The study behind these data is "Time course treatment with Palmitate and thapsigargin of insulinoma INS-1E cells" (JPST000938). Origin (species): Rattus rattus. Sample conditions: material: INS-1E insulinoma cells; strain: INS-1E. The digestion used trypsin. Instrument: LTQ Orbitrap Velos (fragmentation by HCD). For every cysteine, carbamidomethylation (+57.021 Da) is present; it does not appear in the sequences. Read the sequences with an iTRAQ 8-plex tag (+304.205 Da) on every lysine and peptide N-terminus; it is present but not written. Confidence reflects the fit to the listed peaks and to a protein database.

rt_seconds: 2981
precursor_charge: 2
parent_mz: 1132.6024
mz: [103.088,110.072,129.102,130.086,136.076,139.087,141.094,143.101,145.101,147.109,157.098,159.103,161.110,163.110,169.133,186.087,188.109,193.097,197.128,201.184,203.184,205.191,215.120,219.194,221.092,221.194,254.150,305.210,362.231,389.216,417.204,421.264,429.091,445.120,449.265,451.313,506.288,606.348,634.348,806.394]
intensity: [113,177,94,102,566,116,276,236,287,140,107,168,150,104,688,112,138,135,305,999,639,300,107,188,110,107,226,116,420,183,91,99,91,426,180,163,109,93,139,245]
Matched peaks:
  451.313 y1
  362.231 b1
  449.265 b2
  506.288 b3
  634.348 b4
  806.394 b6
  421.264 a2
  606.348 a4
  254.150 internal PVG
  136.076 imm(Y)
  305.210 cleaved tag
Candidate: GSGQGDSLYPVGYLDK
Estimated confidence: good
Modifications: only the fixed ones
Precursor mass error: -1.9 ppm
Cleavages seen: 6 of 15
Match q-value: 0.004
Protein match: ER membrane protein complex subunit 4 (Emc4, A6HP48)
Location: 35-50
Measured neutral mass: 2263.190 Da